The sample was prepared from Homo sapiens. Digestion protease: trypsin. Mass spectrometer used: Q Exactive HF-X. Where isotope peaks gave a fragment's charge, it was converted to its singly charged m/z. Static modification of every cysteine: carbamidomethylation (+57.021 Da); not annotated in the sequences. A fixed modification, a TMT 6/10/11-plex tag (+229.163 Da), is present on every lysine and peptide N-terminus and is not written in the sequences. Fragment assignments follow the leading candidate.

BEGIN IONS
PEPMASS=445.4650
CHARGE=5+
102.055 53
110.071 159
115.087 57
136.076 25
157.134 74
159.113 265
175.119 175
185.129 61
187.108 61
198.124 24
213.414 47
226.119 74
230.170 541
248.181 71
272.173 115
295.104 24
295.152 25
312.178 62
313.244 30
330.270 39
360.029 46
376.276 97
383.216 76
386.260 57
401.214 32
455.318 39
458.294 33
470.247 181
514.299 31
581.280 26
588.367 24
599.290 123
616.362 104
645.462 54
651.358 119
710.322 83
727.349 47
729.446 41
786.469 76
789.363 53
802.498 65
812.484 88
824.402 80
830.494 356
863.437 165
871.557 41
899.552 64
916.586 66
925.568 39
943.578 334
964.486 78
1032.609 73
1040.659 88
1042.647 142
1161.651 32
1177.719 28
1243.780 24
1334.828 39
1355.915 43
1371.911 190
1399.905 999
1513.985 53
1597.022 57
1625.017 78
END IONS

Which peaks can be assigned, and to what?
y1 +R at 175.12; y2 +H at 312.18; y3 +A at 383.22; y4 +S at 470.25; y5 +E at 599.29; y6 +Q at 727.35; y7 +P at 824.40; b3 +RTE at 616.36; b4 +I at 729.45; b5 +T at 830.49; b6 +I at 943.58; b7 +V at 1042.65; b8 +K at 1399.91; b10 +PQ at 1625.02; y2-NH3 at 295.15; y5-H2O at 581.28; y6-NH3 at 710.32; b5-H2O at 812.48; b6-H2O at 925.57; a3 at 588.37; a5 at 802.50; a8 at 1371.91; a10 at 1597.02; int(PQ-CO) at 198.12; int(PQ) at 226.12; int(KP) at 455.32; imm. E at 102.06; imm. H at 110.07; tag ion at 230.17

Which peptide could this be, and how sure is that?
#1 RTEITIVKPQESAHR	very high

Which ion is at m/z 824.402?
The peak at m/z 824.402 is y7: the last 7 residues (PQESAHR), charge 1+.